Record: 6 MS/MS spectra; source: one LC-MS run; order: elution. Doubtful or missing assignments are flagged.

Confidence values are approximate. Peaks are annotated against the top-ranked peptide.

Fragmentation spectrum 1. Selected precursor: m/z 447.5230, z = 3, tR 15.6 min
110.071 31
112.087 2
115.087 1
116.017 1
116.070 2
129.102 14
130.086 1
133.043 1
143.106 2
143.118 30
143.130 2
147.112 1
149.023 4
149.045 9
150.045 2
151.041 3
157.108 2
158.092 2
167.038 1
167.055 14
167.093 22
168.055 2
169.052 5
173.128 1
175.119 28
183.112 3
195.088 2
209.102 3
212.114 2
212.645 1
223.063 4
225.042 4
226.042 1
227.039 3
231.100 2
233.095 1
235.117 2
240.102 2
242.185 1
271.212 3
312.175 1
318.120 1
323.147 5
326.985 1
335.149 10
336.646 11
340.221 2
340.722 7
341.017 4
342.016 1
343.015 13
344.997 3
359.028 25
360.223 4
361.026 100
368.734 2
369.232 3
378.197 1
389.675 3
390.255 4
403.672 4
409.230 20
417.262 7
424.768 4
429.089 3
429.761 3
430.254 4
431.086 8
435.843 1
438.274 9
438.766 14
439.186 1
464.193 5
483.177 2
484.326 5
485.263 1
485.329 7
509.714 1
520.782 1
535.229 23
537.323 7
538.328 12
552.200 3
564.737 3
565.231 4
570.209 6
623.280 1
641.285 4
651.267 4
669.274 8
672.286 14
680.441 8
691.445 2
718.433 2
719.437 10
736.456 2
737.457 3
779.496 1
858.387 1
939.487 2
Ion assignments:
- 175.119: y1
- 335.149: y2
- 464.193: y3
- 535.229: y4
- 672.286: y5
- 336.646: y5++
- 858.387: y7
- 509.714: y8++
- 195.088: b1
- 323.147: b2
- 483.177: b3
- 570.209: b4
- 669.274: b5
- 403.672: b6++
- 439.186: b7++
- 157.108: y1-H2O
- 158.092: y1-NH3
- 318.120: y2-NH3
- 564.737: y9-H2O++
- 565.231: y9-NH3++
- 552.200: b4-H2O
- 651.267: b5-H2O
- 167.093: a1
- 641.285: a5
- 110.071: imm(H)
- 112.087: imm(R-NH3)
- 133.043: imm(C(cam))
Likeliest peptide: [+57.0215]-HQC[+57.0215]SVHAEC[+57.0215]R
ID confidence: 0.55
Lower-ranked matches: H[+57.0215]QC[+57.0215]SVHAEC[+57.0215]R - 0.35

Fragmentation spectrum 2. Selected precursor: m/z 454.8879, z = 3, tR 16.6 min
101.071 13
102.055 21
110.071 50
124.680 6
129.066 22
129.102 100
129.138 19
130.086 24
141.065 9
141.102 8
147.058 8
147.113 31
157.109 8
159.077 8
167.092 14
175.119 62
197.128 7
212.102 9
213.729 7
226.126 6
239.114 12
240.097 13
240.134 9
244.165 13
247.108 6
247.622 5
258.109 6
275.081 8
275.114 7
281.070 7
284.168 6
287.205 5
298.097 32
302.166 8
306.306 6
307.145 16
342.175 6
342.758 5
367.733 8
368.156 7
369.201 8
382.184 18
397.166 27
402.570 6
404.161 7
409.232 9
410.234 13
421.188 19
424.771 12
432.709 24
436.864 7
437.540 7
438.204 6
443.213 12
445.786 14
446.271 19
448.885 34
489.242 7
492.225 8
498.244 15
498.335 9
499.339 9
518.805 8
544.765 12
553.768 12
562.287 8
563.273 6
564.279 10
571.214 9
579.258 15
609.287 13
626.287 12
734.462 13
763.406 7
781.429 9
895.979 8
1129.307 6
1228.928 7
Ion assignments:
- 175.119: y1
- 369.201: y2
- 498.244: y3
- 382.184: y5++
- 432.709: y6++
- 489.242: y7++
- 553.768: y8++
- 157.109: y1-H2O
- 544.765: y8-H2O++
- 609.287: y9-NH3++
- 239.114: b2-H2O
- 240.097: b2-NH3
- 368.156: b3-H2O
- 101.071: a1
- 448.885: precursor-H2O+++
- 102.055: imm(E)
- 110.071: imm(H)
Likeliest peptide: QQELTHQEH[+57.0215]R
ID confidence: 0.75
Lower-ranked matches: another sequence or form - 0.25

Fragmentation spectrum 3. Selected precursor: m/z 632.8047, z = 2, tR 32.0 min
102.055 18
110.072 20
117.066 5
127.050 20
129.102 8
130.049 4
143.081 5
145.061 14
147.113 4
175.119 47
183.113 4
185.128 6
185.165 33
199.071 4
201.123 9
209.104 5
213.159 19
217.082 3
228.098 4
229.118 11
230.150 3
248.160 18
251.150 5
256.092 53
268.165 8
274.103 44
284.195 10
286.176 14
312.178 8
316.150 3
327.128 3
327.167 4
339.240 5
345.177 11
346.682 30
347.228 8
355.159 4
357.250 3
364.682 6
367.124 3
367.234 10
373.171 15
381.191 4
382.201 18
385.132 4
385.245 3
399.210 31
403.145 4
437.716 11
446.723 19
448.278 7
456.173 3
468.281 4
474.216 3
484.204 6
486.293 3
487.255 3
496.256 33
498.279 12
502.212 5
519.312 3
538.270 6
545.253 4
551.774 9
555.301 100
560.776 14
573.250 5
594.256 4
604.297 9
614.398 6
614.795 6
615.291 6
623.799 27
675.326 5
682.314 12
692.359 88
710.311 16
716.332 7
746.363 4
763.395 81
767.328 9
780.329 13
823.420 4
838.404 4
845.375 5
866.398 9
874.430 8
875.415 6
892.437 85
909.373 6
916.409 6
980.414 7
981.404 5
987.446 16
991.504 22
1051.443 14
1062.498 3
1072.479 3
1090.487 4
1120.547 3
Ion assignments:
- 175.119: y1
- 312.178: y2
- 399.210: y3
- 498.279: y4
- 555.301: y5
- 692.359: y6
- 346.682: y6++
- 763.395: y7
- 382.201: y7++
- 892.437: y8
- 446.723: y8++
- 991.504: y9
- 496.256: y9++
- 1120.547: y10
- 560.776: y10++
- 604.297: y11++
- 145.061: b2
- 274.103: b3
- 373.171: b4
- 502.212: b5
- 573.250: b6
- 710.311: b7
- 767.328: b8
- 866.398: b9
- 1090.487: b11
- 538.270: y5-NH3
- 675.326: y6-NH3
- 746.363: y7-NH3
- 874.430: y8-H2O
- 875.415: y8-NH3
- 437.716: y8-H2O++
- 487.255: y9-H2O++
- 551.774: y10-H2O++
- 127.050: b2-H2O
- 256.092: b3-H2O
- 355.159: b4-H2O
- 484.204: b5-H2O
- 1072.479: b11-H2O
- 117.066: a2
- 345.177: a4
- 474.216: a5
- 545.253: a6
- 682.314: a7
- 838.404: a9
- 1062.498: a11
- 623.799: precursor-H2O++
- 199.071: SE-H2O internal
- 201.123: EV-CO internal
- 209.104: AH internal
- 217.082: SE internal
- 229.118: EV internal
- 316.150: SEV internal
- 102.055: imm(E)
- 110.072: imm(H)
Likeliest peptide: GSEVEAHGVSHR
ID confidence: 0.99
Mass error: -0.6 ppm; Explained intensity: 75%

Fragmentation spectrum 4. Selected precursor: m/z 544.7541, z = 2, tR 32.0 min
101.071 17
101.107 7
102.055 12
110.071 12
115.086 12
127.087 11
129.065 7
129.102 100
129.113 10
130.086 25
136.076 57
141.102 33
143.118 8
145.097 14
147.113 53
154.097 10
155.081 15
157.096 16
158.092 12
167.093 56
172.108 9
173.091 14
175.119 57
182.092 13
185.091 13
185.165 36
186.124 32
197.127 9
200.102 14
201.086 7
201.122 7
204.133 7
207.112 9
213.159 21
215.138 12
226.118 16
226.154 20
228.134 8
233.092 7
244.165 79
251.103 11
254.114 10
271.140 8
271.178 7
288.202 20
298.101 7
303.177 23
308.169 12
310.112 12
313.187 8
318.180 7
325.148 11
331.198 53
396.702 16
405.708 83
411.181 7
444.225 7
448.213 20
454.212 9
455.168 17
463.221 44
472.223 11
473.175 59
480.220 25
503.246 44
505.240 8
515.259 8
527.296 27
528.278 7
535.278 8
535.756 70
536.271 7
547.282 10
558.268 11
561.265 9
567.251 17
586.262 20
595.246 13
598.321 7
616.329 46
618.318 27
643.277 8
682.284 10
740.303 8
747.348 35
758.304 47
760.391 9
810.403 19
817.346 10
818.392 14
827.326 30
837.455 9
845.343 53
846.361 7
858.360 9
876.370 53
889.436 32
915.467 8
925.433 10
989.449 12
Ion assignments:
- 147.113: y1
- 244.165: y2
- 331.198: y3
- 503.246: y5
- 616.329: y6
- 810.403: y7
- 405.708: y7++
- 925.433: y8
- 463.221: y8++
- 473.175: b3
- 586.262: b4
- 643.277: b5
- 758.304: b6
- 845.343: b7
- 129.102: y1-H2O
- 130.086: y1-NH3
- 226.154: y2-H2O
- 313.187: y3-H2O
- 598.321: y6-H2O
- 396.702: y7-H2O++
- 454.212: y8-H2O++
- 455.168: b3-H2O
- 740.303: b6-H2O
- 827.326: b7-H2O
- 251.103: a2
- 558.268: a4
- 817.346: a7
- 157.096: SP-CO internal
- 185.091: SP internal
- 308.169: H[+57.0215]L internal
- 310.112: DH[+57.0215] internal
- 480.220: DH[+57.0215]LG internal
- 101.107: imm(K)
- 110.071: imm(H)
- 136.076: imm(Y)
Likeliest peptide: YDH[+57.0215]LGDSPK
ID confidence: 0.75
Lower-ranked matches: another sequence or form - 0.25

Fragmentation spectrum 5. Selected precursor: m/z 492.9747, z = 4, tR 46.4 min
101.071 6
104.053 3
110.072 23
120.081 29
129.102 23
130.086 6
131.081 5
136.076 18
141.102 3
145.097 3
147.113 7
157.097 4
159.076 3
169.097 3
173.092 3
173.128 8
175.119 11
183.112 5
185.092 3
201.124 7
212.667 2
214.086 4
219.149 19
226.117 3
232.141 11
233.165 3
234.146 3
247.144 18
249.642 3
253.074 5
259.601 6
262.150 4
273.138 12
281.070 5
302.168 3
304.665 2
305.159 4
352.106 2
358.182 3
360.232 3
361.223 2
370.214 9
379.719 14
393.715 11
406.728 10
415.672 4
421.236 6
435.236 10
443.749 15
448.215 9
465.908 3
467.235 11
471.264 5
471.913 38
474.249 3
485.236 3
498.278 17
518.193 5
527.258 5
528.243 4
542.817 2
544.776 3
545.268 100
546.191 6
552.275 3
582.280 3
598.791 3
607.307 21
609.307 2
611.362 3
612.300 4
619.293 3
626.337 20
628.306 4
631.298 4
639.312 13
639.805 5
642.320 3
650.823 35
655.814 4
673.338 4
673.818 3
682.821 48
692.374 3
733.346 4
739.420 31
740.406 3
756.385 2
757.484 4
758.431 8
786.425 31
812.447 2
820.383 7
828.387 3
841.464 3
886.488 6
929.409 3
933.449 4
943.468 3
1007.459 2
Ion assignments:
- 147.113: y1
- 234.146: y2
- 612.300: y6
- 598.791: y11++
- 655.814: y12++
- 609.307: y17+++
- 281.070: b2
- 352.106: b3
- 546.191: b5
- 415.672: b8++
- 929.409: b9
- 129.102: y1-H2O
- 130.086: y1-NH3
- 253.074: a2
- 518.193: a5
- 101.071: imm(Q)
- 110.072: imm(H)
- 136.076: imm(Y)
Likeliest peptide: C[+39.9949]HAGHLNGVYHQGGTYSK
ID confidence: 0.40
Lower-ranked matches: another sequence or form - 0.60

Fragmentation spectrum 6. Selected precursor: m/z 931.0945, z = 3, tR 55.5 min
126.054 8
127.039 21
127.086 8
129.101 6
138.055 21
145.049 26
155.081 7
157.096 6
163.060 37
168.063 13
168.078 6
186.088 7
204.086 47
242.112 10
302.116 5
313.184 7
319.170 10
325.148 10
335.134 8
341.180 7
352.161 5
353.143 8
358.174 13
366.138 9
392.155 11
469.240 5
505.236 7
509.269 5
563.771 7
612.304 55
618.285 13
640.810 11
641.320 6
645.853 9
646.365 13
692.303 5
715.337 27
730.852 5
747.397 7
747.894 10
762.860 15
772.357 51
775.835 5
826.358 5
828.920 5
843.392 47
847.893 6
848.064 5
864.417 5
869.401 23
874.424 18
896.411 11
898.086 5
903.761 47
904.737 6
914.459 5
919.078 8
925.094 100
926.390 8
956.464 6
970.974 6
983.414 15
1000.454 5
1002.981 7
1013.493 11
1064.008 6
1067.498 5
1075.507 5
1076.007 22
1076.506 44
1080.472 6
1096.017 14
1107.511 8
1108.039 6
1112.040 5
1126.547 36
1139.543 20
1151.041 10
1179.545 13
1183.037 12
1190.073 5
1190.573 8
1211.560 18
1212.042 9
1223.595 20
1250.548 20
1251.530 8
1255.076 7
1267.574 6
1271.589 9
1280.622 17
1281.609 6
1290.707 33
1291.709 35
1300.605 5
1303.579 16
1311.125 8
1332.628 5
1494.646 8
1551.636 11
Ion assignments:
- 319.170: y3
- 505.236: y5
- 618.285: y6
- 715.337: y7
- 358.174: y7++
- 772.357: y8
- 843.392: y9
- 956.464: y10
- 1013.493: y11
- 1126.547: y12
- 563.771: y12++
- 1223.595: y13
- 612.304: y13++
- 1280.622: y14
- 640.810: y14++
- 762.860: y16++
- 847.893: y18++
- 896.411: y19++
- 1002.981: y21++
- 1067.498: y22++
- 1096.017: y23++
- 1139.543: y24++
- 1183.037: y25++
- 1211.560: y26++
- 1255.076: y27++
- 1303.579: y28++
- 869.401: y28+++
- 186.088: b2
- 1000.454: b11
- 1267.574: b14
- 826.358: y9-NH3
- 864.417: y19-CH4SO++
- 1064.008: y23-CH4SO++
- 1151.041: y25-CH4SO++
- 168.078: b2-H2O
- 352.161: b4-H2O
- 353.143: b4-NH3
- 926.390: b10-NH3
- 983.414: b11-NH3
- 1080.472: b12-NH3
- 1250.548: b14-NH3
- 1494.646: b16-NH3
- 1551.636: b17-NH3
- 775.835: b17-H2O++
- 1271.589: b28-H2O++
- 925.094: precursor-H2O+++
- 127.086: GP-CO internal
- 155.081: GP internal
- 242.112: GPS internal
- 302.116: GPM[+15.9949] internal
- 325.148: GPP[+15.9949]G internal
- 509.269: PP[+15.9949]GLAG internal
Likeliest peptide: QGPSGSSGERGPP[+15.9949]GPM[+15.9949]GPP[+15.9949]GLAGPP[+15.9949]GESGR
ID confidence: 0.45
Lower-ranked matches: QGPSGSSGERGPP[+15.9949]GP[+15.9949]MGPP[+15.9949]GLAGPP[+15.9949]GESGR - 0.30; another sequence or form - 0.25

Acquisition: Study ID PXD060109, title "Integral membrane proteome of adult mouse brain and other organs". Organism(s): Mus musculus. Sample details: genotype: wild type; material: bladder; extract: integral membrane fraction (carbonate-extracted); time: adult. Protease: trypsin.